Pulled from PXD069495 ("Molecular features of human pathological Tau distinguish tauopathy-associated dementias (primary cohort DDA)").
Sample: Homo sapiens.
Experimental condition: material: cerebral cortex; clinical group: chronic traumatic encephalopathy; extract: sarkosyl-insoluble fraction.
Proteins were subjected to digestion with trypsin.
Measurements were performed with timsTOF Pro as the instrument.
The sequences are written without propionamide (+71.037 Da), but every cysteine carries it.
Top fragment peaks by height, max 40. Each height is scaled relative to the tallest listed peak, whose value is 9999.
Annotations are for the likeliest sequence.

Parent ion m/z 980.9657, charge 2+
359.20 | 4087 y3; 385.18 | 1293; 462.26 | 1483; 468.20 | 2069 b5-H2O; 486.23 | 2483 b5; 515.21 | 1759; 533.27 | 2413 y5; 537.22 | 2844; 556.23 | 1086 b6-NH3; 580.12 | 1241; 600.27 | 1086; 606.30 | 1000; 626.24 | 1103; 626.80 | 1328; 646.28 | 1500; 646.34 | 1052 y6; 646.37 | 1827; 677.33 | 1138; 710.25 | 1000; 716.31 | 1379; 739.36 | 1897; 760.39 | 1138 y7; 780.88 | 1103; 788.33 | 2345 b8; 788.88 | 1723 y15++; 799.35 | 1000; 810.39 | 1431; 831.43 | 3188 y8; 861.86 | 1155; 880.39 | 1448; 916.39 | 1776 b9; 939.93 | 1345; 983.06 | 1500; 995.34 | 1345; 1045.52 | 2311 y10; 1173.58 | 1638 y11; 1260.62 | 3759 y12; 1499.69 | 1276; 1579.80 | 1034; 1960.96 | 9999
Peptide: [Gln->pyro-Glu]-QSSVTSQSQDVANLSSPSR
Reliability: 0.99
Other candidates: none in contention
Mods: cyclisation to pyroglutamate on the N-terminus
Chemical formula: C78H129N25O34
Calculated mass: 1959.9134 Da
Precursor mass error: +1.8 ppm
Intensity explained: 41%
Measured neutral mass: 1959.917 Da